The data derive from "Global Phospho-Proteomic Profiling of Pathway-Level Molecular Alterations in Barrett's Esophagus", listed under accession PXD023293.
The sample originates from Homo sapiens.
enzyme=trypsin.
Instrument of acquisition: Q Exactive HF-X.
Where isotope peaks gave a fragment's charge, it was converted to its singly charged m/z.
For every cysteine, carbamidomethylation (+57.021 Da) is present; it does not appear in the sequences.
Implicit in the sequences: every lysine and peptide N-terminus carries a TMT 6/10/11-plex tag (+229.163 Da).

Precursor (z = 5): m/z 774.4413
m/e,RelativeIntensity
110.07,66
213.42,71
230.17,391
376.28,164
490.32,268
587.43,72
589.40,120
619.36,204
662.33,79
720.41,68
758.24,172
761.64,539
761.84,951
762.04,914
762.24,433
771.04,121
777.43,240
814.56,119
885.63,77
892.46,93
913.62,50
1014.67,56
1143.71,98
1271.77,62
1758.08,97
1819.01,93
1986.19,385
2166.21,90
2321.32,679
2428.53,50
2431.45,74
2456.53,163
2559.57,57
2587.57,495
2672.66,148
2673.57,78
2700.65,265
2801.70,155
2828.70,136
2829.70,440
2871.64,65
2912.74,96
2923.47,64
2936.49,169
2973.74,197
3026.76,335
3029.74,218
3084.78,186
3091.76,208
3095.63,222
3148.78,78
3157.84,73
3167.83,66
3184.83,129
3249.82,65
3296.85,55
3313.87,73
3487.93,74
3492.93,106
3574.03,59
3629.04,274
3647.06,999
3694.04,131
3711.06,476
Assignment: KLNVTEQEKIDKLMIEM[+15.9949]DGTENK (confidence 90%); else KLNVTEQEKIDKLM[+15.9949]IEMDGTENK (confidence 10%)
The doubt is over which residue is modified.
Elemental formula: C154[13C]20H296N35[15N]5O52S2
Calculated monoisotopic mass: 3867.1711 Da
Error: -0.3 ppm
Intensity explained: 60%
Bonds covered: 18 of 22
Organism: Homo sapiens
Order not shown by the fragments: L2-N3, E8-K9, I10-D11, K12-L13
Fragment matches, assuming the first:
761.84,precursor-CH4SO(5+) isotope
762.04,precursor-CH4SO(5+) 2nd isotope
761.64,precursor-CH4SO(5+)
2587.57,b14
2829.70,b16
762.24,precursor-CH4SO(5+) 3rd isotope
230.17,intact tag
1986.19,b11
490.32,y2
2700.65,b15
777.43,y5
3091.76,b18
619.36,y3
3084.78,b19-CH4SO
376.28,y1
2456.53,b13
2801.70,a16
2672.66,a15
771.04,precursor-NH3(5+)
814.56,b3
3492.93,b22
1143.71,b6
1758.08,b9
2912.74,b17-CH4SO
1819.01,y12-CH4SO
892.46,y6
3148.78,b19
885.63,a4
587.43,b1
720.41,y4
3249.82,b20
1271.77,b7
2559.57,a14
1014.67,b5
2428.53,a13
913.62,b4